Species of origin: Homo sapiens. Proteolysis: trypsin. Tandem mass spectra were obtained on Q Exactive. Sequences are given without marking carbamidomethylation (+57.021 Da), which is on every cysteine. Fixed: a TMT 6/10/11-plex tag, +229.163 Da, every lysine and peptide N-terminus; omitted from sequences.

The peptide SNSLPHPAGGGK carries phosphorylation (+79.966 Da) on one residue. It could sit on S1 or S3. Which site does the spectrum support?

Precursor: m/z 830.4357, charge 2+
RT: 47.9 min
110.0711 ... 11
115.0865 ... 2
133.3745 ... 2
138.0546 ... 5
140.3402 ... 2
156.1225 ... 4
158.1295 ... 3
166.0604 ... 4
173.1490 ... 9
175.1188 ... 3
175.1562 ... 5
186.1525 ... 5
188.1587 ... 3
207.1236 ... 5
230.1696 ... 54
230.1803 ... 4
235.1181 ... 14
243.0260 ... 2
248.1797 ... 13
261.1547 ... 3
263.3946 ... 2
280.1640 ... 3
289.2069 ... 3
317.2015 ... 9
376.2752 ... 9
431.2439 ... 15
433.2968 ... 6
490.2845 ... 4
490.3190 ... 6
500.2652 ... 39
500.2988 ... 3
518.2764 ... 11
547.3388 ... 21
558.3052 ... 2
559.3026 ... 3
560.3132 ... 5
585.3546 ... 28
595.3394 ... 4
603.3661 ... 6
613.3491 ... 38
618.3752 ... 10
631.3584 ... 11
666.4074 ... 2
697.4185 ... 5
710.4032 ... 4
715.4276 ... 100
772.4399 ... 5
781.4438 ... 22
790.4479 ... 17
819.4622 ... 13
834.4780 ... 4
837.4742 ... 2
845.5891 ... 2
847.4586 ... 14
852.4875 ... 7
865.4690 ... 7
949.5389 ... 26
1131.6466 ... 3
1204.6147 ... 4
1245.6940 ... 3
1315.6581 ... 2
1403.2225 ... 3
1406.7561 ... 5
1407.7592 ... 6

The site is S3, that is, SNS[+79.9663]LPHPAGGGK. S3 accounts for b1 at 317.2015 and b2 at 431.2439, which S1 cannot do.

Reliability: near certain, 99%
Fragment annotation: 110.0711: imm H; 207.1236: PH-CO internal; 230.1696: cleaved tag; 235.1181: PH internal; 289.2069: a1; 317.2015: b1; 376.2752: y1; 431.2439: b2; 433.2968: y2; 490.3190: y3; 500.2652: b3-H3PO4; 547.3388: y4; 613.3491: b4-H3PO4; 618.3752: y5; 710.4032: b5-H3PO4; 715.4276: y6; 781.4438: prec-H3PO4²⁺; 847.4586: b6-H3PO4; 852.4875: y7; 949.5389: y8; 1131.6466: y10-H3PO4; 1245.6940: y11-H3PO4